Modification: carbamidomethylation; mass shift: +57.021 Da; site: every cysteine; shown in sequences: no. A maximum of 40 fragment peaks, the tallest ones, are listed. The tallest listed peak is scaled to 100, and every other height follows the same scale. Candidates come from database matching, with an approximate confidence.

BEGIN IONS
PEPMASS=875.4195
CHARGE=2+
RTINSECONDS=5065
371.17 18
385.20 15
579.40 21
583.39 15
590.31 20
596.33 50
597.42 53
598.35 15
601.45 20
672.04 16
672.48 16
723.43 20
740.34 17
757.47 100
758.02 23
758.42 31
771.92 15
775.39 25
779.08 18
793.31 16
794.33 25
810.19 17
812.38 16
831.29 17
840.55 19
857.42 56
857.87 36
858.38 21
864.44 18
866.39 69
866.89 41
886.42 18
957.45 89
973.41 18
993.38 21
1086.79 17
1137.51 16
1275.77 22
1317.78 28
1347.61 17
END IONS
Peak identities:
757.47,y6
886.42,y7
957.45,y8
793.31,b8
864.44,b9
993.38,b10
1347.61,b13
385.20,y3-18
740.34,y6-17
775.39,b8-18
866.39,precursor-18^2
Putative peptide: VSAAFSTEAEPAWVER
How sure: high, 90%
Modifications: none
Intensity explained: 37%
Backbone bonds with an ion: 4 of 15
Source protein: EamA domain-containing protein (AB1Y20_019662, A0AB34JT15)
Organism: Prymnesium parvum
Residues whose order the peaks leave open: V1-E8, P11-W13, V14-R16

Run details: Material from Prymnesium parvum was analysed. Experimental condition: strain: 12B1; material: lyophilized cell pellet; extract: tryptic peptides (urea/SDS lysate). Proteins were cut into peptides with trypsin. Precursors were fragmented using CID; instrument: Orbitrap Fusion. Fragments were measured at unit resolution, so match them within 0.5 m/z.